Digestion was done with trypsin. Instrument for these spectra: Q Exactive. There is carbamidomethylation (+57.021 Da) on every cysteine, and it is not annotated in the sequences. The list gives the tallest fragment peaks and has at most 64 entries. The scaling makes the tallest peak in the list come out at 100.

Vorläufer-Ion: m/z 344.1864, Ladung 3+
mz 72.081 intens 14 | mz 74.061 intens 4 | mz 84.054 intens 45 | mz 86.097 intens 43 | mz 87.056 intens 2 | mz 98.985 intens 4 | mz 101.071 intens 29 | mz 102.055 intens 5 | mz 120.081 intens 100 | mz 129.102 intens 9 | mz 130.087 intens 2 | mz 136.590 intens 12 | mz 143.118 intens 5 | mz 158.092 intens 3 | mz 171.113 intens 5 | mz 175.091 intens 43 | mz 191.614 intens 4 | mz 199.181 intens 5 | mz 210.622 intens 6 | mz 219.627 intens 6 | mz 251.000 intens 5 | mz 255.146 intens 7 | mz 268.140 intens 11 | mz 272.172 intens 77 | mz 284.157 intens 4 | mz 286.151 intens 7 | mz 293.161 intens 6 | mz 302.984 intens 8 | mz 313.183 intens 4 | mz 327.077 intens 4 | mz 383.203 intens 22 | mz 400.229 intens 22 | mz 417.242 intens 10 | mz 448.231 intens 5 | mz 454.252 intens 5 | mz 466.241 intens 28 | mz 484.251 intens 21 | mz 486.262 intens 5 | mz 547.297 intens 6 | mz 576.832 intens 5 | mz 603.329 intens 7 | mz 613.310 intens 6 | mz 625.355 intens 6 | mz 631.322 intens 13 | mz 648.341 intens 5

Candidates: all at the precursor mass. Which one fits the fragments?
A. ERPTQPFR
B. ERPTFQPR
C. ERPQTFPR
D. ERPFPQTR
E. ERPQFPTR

The answer is B. Matches among the b and y ions: 5 for A, 9 for B, 5 for C, 3 for D and 3 for E.

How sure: very high, 99%
What each peak is:
272.172: y2
136.590: y2++
400.229: y3
547.297: y4
648.341: y5
286.151: b2
383.203: b3
484.251: b4
631.322: b5
158.092: y1-NH3
255.146: y2-NH3
268.140: b2-H2O
466.241: b4-H2O
613.310: b5-H2O
102.055: a1
603.329: a5
74.061: imm T
101.071: imm Q
120.081: imm F